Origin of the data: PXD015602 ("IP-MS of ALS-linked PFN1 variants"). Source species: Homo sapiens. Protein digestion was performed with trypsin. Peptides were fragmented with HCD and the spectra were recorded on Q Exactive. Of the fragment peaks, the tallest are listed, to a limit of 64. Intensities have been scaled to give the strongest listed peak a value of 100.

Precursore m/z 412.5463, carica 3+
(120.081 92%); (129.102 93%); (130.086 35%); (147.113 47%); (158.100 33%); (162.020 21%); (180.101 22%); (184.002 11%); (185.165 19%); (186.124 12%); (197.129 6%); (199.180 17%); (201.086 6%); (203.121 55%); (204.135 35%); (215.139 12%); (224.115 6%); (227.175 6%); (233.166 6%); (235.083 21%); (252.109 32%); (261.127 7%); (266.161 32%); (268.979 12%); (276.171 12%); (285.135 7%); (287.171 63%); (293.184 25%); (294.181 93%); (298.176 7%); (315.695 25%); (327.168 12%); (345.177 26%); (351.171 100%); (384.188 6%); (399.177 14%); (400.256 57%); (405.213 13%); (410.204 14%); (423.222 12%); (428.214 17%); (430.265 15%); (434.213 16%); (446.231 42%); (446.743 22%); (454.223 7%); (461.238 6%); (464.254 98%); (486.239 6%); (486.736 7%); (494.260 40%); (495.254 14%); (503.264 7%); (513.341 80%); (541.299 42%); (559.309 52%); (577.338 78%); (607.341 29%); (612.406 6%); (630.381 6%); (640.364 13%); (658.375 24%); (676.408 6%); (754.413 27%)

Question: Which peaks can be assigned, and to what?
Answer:
120.08  imm. F
129.10  y1-H2O
130.09  y1-NH3
147.11  y1
203.12  a2
276.17  y2-H2O
294.18  y2
399.18  int(NHF)
405.21  y3-H2O
423.22  y3
461.24  int(FIAE)
494.26  y4
503.26  y8++
607.34  y5
754.41  y6

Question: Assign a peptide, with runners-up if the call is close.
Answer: MVNHFIAEFK 0.99

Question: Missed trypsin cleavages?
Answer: None were missed.

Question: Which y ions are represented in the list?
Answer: y1, y2, y3, y4, y5, y6 and y8.